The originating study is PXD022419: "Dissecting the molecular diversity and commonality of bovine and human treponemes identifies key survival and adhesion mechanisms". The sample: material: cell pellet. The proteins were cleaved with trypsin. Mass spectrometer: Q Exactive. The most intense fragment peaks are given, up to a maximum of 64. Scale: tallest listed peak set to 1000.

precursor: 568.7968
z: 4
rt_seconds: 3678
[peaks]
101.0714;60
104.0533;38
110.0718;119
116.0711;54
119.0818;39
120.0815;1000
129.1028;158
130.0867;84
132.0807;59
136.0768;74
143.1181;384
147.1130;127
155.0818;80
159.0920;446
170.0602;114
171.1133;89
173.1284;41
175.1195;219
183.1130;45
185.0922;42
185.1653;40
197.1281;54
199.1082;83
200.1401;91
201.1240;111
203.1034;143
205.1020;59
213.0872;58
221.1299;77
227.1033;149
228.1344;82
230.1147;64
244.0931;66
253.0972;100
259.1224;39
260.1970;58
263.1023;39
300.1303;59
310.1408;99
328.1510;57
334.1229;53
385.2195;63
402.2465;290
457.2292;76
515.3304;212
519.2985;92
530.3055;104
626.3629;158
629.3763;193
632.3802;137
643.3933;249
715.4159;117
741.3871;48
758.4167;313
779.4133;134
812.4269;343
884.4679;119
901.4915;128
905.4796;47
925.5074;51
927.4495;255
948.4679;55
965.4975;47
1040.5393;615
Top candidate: IDNLRAEIDPETFDQLNIR (firm, 99%)
Monoisotopic mass: 2271.1495 Da; Mass error: +3.8 ppm; Share of listed intensity explained: 56%; Precursor neutral mass: 2271.158 Da; Order not shown by the fragments: I1-N3, L4-E7, P10-T12, N17-I18
Ions assigned: y1 (175.1195); y3 (402.2465); y4 (515.3304); y5 (643.3933); y6 (758.4167); y7 (905.4796); y16²⁺ (965.4975); b7 (812.4269); b8 (925.5074); b9 (1040.5393); y3-NH3 (385.2195); y5-NH3 (626.3629); y6-NH3 (741.3871); b16-NH3²⁺ (927.4495); a2 (201.1240); internal DP-CO (185.0922); internal PE-CO (199.1082); internal NL-CO (200.1401); internal DP (213.0872); internal PE (227.1033); internal NL (228.1344); internal DQ (244.0931); internal FD (263.1023); internal PET-H2O (310.1408); internal PET (328.1510); imm. Q (101.0714); imm. F (120.0815)